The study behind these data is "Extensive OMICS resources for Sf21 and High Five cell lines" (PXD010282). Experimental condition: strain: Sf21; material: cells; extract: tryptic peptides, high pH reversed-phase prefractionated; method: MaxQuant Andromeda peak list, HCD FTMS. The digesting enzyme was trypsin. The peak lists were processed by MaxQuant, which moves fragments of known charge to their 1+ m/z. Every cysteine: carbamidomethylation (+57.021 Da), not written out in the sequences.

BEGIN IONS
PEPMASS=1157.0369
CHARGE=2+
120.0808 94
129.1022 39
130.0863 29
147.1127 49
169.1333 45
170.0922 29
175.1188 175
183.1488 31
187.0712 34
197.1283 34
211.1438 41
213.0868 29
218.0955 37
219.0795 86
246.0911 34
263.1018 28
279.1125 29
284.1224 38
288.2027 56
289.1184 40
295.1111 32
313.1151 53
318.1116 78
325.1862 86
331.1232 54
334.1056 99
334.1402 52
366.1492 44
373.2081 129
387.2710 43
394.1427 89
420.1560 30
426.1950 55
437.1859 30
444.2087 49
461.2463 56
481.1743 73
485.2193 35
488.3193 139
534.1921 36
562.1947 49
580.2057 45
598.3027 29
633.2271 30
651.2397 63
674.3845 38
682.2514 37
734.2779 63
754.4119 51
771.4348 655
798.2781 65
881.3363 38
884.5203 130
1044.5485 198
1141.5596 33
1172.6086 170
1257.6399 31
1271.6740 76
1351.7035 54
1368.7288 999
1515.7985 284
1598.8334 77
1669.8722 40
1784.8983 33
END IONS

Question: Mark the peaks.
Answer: 120.0808 [F immonium]; 169.1333 [internal PV-CO]; 175.1188 [y1+]; 183.1488 [internal LP-CO]; 187.0712 [b2+]; 197.1283 [internal PV]; 211.1438 [internal LP]; 219.0795 [internal AM(ox)]; 263.1018 [internal FD]; 284.1224 [internal PGE]; 288.2027 [y2+]; 295.1111 [internal M(ox)F]; 318.1116 [b3+]; 325.1862 [internal PVQ]; 334.1056 [internal DAM(ox)]; 334.1402 [internal FDA]; 366.1492 [internal AM(ox)F]; 387.2710 [y3+]; 394.1427 [internal DMF]; 481.1743 [internal FDAM(ox)]; 485.2193 [internal PVQC]; 488.3193 [y4+]; 562.1947 [b5-H2O+]; 580.2057 [b5+]; 598.3027 [internal PVQCL]; 633.2271 [b6-H2O+]; 651.2397 [b6+]; 674.3845 [y6+]; 734.2779 [b7-CH4SO+]; 754.4119 [y7-NH3+]; 771.4348 [y7+]; 798.2781 [b7+]; 884.5203 [y8+]; 1044.5485 [y9+]; 1172.6086 [y10+]; 1271.6740 [y11+]; 1351.7035 [y12-NH3+]; 1368.7288 [y12+]; 1515.7985 [y13+]; 1598.8334 [y14-CH4SO+]; 1669.8722 [y15-CH4SO+]; 1784.8983 [y16-CH4SO+]

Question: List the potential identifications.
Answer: ADMFDAM(ox)FPVQCLPGETVIR
Certainty: 0.99

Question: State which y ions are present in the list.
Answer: y1, y2, y3, y4, y6, y7, y8, y9, y10, y11, y12 and y13.

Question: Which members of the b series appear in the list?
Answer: b2, b3, b5, b6 and b7.

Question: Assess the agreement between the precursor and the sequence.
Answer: Theoretical m/z = 1157.0392, thus error = -2.0 ppm.

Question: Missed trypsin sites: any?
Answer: Missed cleavages: none.